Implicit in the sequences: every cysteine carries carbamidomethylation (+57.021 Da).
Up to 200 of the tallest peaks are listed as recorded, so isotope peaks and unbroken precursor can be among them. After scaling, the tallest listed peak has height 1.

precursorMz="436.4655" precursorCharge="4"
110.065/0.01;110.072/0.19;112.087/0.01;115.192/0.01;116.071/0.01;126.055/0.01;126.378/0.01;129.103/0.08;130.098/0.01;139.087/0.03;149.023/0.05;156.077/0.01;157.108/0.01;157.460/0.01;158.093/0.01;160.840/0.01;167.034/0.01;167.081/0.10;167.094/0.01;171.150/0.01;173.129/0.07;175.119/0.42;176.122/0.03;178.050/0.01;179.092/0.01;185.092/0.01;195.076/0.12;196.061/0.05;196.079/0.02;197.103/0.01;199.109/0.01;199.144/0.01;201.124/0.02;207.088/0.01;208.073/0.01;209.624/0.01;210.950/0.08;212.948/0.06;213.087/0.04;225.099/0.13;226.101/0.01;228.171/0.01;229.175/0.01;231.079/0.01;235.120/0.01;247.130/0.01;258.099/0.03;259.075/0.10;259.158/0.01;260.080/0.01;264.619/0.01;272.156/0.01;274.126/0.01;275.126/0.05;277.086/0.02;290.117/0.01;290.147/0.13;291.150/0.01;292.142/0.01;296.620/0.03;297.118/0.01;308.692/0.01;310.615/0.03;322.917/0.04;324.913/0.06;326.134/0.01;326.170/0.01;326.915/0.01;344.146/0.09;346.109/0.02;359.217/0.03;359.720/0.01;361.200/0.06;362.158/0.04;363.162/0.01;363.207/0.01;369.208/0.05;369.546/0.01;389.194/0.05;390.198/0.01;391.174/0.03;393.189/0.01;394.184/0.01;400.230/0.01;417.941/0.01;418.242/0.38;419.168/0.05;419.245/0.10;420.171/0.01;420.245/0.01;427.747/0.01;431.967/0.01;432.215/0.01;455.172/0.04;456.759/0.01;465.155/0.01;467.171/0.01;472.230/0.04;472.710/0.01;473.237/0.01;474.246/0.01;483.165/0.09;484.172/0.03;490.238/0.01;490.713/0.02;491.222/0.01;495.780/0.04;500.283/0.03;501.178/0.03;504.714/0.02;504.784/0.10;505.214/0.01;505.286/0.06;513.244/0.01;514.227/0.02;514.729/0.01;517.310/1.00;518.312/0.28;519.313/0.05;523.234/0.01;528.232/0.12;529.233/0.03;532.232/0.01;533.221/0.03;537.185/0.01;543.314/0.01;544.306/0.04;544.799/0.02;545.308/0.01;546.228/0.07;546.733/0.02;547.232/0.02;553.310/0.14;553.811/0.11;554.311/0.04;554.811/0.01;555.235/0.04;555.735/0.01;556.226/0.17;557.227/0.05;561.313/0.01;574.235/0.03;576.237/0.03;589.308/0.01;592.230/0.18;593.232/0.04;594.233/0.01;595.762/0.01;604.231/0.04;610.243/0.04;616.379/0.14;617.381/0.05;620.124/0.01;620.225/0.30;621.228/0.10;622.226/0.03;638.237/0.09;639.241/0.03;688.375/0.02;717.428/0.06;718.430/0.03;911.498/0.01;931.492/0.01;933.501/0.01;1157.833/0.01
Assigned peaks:
ion	m/z
y1 +R	175.119
y2 +D	290.147
y3 +K	418.242
y3^2	209.624
y4 +V	517.310
y4^2	259.158
y5 +V	616.379
y5^2	308.692
y6 +T	717.428
y6^2	359.217
y7^2 +H	427.747
y9^2 +PG	504.784
y10^2 +P	553.310
y10^3	369.208
b2 +EM[Oxidation]	277.086
b4 +SH	501.178
b5 +H	638.237
y1-H2O	157.108
y1-NH3	158.093
y3-H2O	400.230
y4-NH3	500.283
y9-H2O^2	495.780
y10-H2O^2	544.306
y10-NH3^2	544.799
b2-CH4SO	213.087
b2-H2O	259.075
b3-H2O	346.109
b4-H2O	483.165
b5-CH4SO	574.235
b5-H2O	620.225
b5-H2O^2	310.615
b9-H2O^2	504.714
b10-H2O^2	555.235
a5	610.243
prec-H2O^4	431.967
internal VV-CO	171.150
internal TV-CO	173.129
internal SH-CO	197.103
internal VV	199.144
internal TV	201.124
internal SH-H2O	207.088
internal SH	225.099
internal VK	228.171
internal HP	235.120
internal HH-CO	247.130
internal HH	275.126
internal PGH	292.142
internal SHH-H2O	344.146
internal SHH	362.158
internal HPPG	389.194
internal PGHT	393.189
internal PPGHTV	589.308
Imm-H	110.072
Imm-R-NH3	112.087
y1+i	176.122
internal SH+i	226.101
b2-H2O+i	260.080
y2+i	291.150
y6^2+i	359.720
internal SHH+i	363.162
y10^3+i	369.546
internal HPPG+i	390.198
y3+i	419.245
y3+2i	420.245
prec-H2O^4+i	432.215
b4-H2O+i	484.172
b9-H2O^2+i	505.214
y9^2+i	505.286
y4+i	518.312
y4+2i	519.313
y10^2+i	553.811
y10^2+2i	554.311
y10^2+3i	554.811
b10-H2O^2+i	555.735
y5+i	617.381
b5-H2O+i	621.228
b5+i	639.241
y6+i	718.430
Peptide: EM[Oxidation]SHHPPGHTVVKDR
Probability correct: 0.99
Modified residues: oxidation on M2
Calculated mass: 1741.8318 Da
Cleavages seen: 11 of 14
Measured neutral mass: 1741.833 Da

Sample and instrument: Sample: Homo sapiens. Peptides were produced with trypsin as the protease. Fragmentation was done with HCD.